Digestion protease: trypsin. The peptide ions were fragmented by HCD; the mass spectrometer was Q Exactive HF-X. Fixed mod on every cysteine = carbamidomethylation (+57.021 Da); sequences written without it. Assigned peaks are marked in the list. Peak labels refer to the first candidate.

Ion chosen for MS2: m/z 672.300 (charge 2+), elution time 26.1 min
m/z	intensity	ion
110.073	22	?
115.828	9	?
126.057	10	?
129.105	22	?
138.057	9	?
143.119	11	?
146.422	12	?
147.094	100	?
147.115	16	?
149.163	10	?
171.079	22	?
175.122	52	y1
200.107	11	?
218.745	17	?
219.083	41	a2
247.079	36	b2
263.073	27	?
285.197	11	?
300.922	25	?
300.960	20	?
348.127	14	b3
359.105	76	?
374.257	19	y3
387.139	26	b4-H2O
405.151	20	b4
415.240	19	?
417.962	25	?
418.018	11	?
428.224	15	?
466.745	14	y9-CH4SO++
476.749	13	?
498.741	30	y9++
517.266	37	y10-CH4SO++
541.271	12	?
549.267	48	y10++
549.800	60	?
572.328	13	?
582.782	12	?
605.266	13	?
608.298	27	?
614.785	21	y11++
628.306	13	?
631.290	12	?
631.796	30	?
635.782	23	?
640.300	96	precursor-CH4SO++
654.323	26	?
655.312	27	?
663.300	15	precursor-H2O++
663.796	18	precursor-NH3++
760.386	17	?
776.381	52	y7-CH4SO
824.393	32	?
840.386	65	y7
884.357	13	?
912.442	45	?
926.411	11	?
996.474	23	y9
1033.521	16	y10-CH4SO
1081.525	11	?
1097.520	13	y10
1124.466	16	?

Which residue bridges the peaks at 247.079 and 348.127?
The gap amounts to 101.048; the matching residue is threonine (T) at residue mass 101.048.

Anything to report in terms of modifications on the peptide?
Yes, specifically oxidation on M7 and oxidation on M8.

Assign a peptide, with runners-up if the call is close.
DMTGVGM[+15.9949]M[+15.9949]DAKR
Est. probability: 0.99

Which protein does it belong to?
Elongation factor Ts (tsf, A0AAW9JZS4, Carnobacterium maltaromaticum), residues 14 to 25.